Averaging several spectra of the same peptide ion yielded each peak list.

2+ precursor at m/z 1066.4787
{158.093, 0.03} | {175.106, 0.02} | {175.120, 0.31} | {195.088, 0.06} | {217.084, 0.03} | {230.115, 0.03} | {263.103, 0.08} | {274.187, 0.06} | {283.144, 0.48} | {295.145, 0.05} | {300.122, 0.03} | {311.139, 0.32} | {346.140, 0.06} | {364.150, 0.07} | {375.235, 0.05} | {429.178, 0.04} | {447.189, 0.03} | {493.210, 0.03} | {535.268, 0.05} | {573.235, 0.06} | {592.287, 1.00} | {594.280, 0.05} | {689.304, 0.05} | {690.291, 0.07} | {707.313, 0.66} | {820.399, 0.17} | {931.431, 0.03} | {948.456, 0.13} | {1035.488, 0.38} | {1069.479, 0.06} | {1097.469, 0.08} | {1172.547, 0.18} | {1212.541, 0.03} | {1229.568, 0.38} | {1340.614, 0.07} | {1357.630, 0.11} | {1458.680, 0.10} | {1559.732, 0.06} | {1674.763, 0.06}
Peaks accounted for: [(175.12, "y1 +R"), (274.19, "y2 +V"), (375.24, "y3 +T"), (535.27, "y4 +C[Carbamidomethyl]"), (592.29, "y5 +G"), (707.31, "y6 +N[Deamidated]"), (820.40, "y7 +I"), (948.46, "y8 +Q"), (1035.49, "y9 +S"), (1172.55, "y10 +H"), (1229.57, "y11 +G"), (1357.63, "y12 +Q"), (1458.68, "y13 +T"), (1559.73, "y14 +T"), (1674.76, "y15 +D"), (311.14, "b2 +YF"), (573.24, "b4 +FD"), (1097.47, "b9"), (158.09, "y1-NH3"), (689.30, "y6-H2O"), (690.29, "y6-NH3"), (931.43, "y8-NH3"), (1212.54, "y11-NH3"), (283.14, "a2"), (1069.48, "a9"), (195.09, "int. GH"), (217.08, "int. DT"), (230.12, "int. TQ"), (263.10, "int. FD"), (295.15, "int. FF"), (346.14, "int. FDT-H2O"), (364.15, "int. FDT")]
Rank 1: YFFDTTQGHSQIN[Deamidated]GC[Carbamidomethyl]TVR (secure, 99%)
Modified residues: deamidation on N13 and carbamidomethylation on C15 | Monoisotopic mass: 2130.9429 Da | Share of listed intensity explained: 95% | From protein: Tryptophanase (tnaA, P0A853) | Protein positions: 134-151 | Protein's organism: Escherichia coli

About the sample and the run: The biological source of the sample is Escherichia coli. Fragmentation type: HCD.